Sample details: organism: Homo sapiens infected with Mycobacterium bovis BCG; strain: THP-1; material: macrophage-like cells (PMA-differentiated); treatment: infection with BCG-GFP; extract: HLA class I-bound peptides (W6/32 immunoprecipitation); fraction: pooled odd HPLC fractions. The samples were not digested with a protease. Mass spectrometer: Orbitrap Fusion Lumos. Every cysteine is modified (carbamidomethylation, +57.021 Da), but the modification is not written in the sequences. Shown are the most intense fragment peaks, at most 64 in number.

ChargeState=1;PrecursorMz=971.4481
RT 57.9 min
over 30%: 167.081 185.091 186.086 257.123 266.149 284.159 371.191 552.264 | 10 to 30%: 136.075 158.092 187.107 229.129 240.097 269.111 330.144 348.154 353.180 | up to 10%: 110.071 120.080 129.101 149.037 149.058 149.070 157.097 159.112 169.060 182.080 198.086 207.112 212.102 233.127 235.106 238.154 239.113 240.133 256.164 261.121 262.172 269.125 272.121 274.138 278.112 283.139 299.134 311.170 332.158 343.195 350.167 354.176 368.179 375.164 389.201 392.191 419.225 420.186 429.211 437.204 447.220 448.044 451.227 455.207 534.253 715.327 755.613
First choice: NAAYPSVSY (99%)
Formula: C44H62N10O15
Calculated monoisotopic mass: 970.4396 Da
Precursor error: +1.2 ppm
Share of listed intensity explained: 80%
Cleavages seen: 7 of 8
From protein: Protein transport protein Sec24B (SEC24B, O95487)
Observed mass: 970.441 Da
Fragment annotation: 136.075 = Y immonium, 157.097 = int PS-CO, 158.092 = a2, 159.112 = int SV-CO, 167.081 = int PS-H2O, 182.080 = y1, 185.091 = int PS, 186.086 = b2, 187.107 = int SV, 207.112 = int AY-CO, 229.129 = a3, 233.127 = int YP-CO, 235.106 = int AY, 257.123 = b3, 261.121 = int YP, 266.149 = int PSV-H2O, 269.111 = y2, 274.138 = int SVS, 284.159 = int PSV, 330.144 = int YPS-H2O, 332.158 = int AYP, 348.154 = int YPS, 350.167 = y3-H2O, 368.179 = y3, 371.191 = int PSVS, 392.191 = a4, 420.186 = b4, 437.204 = y4-H2O, 447.220 = int YPSV, 455.207 = y4, 534.253 = y5-H2O, 552.264 = y5, 715.327 = y6